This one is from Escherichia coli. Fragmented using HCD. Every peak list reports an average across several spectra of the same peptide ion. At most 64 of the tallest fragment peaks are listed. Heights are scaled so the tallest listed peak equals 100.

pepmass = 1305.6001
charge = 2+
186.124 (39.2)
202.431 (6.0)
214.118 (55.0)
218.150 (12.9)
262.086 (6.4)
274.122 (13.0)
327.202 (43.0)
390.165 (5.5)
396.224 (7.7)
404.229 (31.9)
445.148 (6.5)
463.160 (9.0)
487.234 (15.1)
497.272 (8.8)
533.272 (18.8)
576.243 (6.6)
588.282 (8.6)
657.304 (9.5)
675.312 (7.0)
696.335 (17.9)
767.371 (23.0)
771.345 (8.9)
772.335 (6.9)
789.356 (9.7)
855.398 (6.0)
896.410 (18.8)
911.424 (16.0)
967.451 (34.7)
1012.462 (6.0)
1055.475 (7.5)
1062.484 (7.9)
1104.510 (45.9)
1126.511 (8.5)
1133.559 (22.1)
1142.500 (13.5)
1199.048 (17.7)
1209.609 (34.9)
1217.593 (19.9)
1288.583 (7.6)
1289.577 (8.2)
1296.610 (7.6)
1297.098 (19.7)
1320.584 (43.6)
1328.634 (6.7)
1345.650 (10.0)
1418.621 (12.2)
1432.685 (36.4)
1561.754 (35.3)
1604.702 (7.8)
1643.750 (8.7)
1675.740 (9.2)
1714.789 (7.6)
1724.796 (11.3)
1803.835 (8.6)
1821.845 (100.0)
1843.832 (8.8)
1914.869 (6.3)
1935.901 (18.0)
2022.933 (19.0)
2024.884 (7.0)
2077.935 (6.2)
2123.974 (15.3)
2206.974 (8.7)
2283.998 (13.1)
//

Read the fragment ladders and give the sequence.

With a charge of 2+, the precursor at m/z 1305.6001 amounts to 2609.186 Da as a neutral molecule.

Starting from water plus a proton (19.018), the y series reads from the C-terminus:
y2 218.150: +199.132 = maybe A + K; order not shown
y3 404.229: +186.079 = W
y4 533.272: +129.043 = E
y5 696.335: +163.063 = Y
y6 767.371: +71.036 = A
y7 896.410: +129.039 = E
y8 967.451: +71.041 = A
y9 1104.510: +137.059 = H
y10 1217.593: +113.083 = L/I
y11 1345.650: +128.057 = Q
y12 1432.685: +87.035 = S
y14 1724.796: +292.111 = maybe E + Y; order not shown
y15 1821.845: +97.049 = P
y16 1935.901: +114.056 = N
y17 2022.933: +87.032 = S
y18 2123.974: +101.041 = T
y? 2283.998: +160.024 = maybe C + G; order not shown
Whole peptide (MH+) minus the last y ion: 326.19 = a gap of unknown composition

b series, N-terminal residue first, counted from a proton (1.007):
b2 214.118: +213.111 = maybe G + R, or N + V; order not shown
b3 327.202: +113.084 = L/I
b? 487.234: +160.032 = maybe C + G; order not shown
b? 588.282: +101.048 = T
b? 675.312: +87.030 = S
b? 789.356: +114.044 = N
b? 1643.750: +854.394 = a gap of unknown composition
b? 1714.789: +71.039 = A
b? 1843.832: +129.043 = E
b? 1914.869: +71.037 = A
b? 2077.935: +163.066 = Y
b? 2206.974: +129.039 = E
Beyond the last b ion, up to the whole peptide (MH+, less water): 385.21 = a gap of unknown composition

Together the steps give [gap 213.111]L[gap 160.032]TSNP[gap 292.111]SQLHAEAYEW[gap 199.132], with each open stretch written as its mass. L = Leu or Ile.

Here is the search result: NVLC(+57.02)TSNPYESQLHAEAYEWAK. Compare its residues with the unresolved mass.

213.111: NV, 213.111 by calculation
160.032: C(+57.02), 160.031 by calculation
292.111: YE, 292.106 by calculation
199.132: AK, 199.132 by calculation
The peptide's calculated mass is 2609.186 Da.

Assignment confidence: firm
Matched peaks: 218.150 -> y2 | 404.229 -> y3 | 533.272 -> y4 | 696.335 -> y5 | 767.371 -> y6 | 896.410 -> y7 | 967.451 -> y8 | 1104.510 -> y9 | 1217.593 -> y10 | 1345.650 -> y11 | 1432.685 -> y12 | 1724.796 -> y14 | 1821.845 -> y15 | 911.424 -> y15++ | 1935.901 -> y16 | 2022.933 -> y17 | 2123.974 -> y18 | 1062.484 -> y18++ | 2283.998 -> y19 | 1142.500 -> y19++ | 1199.048 -> y20++ | 214.118 -> b2 | 327.202 -> b3 | 487.234 -> b4 | 588.282 -> b5 | 675.312 -> b6 | 789.356 -> b7 | 1643.750 -> b14 | 1714.789 -> b15 | 1843.832 -> b16 | 1914.869 -> b17 | 2077.935 -> b18 | 2206.974 -> b19 | 1328.634 -> y11-NH3 | 1803.835 -> y15-H2O | 657.304 -> b6-H2O | 771.345 -> b7-H2O | 772.335 -> b7-NH3 | 186.124 -> a2 | 1297.098 -> prec-NH3++ | 262.086 -> internal-C(+57.02)T | 274.122 -> internal-LC(+57.02) | 390.165 -> internal-PYE | 463.160 -> internal-C(+57.02)TSN